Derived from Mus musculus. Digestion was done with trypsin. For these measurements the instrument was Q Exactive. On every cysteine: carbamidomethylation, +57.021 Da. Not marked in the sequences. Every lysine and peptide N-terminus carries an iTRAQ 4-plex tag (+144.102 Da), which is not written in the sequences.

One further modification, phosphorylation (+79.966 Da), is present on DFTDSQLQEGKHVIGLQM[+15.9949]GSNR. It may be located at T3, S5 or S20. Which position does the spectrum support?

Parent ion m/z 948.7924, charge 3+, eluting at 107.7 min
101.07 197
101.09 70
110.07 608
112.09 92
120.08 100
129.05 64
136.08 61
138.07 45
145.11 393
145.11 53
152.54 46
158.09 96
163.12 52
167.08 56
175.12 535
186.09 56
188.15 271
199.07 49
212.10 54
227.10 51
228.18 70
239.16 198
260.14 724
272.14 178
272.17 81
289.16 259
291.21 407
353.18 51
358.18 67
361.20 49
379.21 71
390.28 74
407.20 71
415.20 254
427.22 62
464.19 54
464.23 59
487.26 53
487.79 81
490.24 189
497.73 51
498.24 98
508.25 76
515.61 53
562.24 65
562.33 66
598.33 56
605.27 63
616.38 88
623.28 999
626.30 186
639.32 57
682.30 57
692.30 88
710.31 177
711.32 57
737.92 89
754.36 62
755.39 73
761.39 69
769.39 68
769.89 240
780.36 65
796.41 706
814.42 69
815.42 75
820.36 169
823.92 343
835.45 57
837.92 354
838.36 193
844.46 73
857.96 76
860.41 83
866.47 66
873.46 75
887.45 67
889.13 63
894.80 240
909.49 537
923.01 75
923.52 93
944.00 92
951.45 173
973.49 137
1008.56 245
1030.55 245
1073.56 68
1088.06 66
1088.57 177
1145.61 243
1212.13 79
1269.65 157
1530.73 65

Evidence: b5 at 710.31, b12^2+ at 837.92 and b6 at 838.36. Fits S20. Does not fit S5. Judged by b4 at 623.28, b12^2+ at 837.92 and b6 at 838.36, the fit is to S20 and not to T3. The peptide is DFTDSQLQEGKHVIGLQM[+15.9949]GS[+79.9663]NR, with the modification on S20.

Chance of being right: 99%
Interpreted peaks: imm. Q (101.07), imm. H (110.07), imm. R-NH3 (112.09), imm. F (120.08), tag ion (145.11), y1-NH3 (158.09), y1 (175.12), b1 (260.14), y2-NH3 (272.14), y2 (289.16), y3-H3PO4 (358.18), a2 (379.21), b2 (407.20), y4-H3PO4 (415.20), b3-H2O (490.24), b3 (508.25), y5-H3PO4 (562.24), b4-H2O (605.27), b4 (623.28), b5-H2O (692.30), b5 (710.31), b11^2+ (769.39), b6-H2O (820.36), b12^2+ (837.92), b6 (838.36), y8-H3PO4 (860.41), b13^2+ (887.45), b14^2+ (944.00), b7 (951.45), y9-H3PO4 (973.49)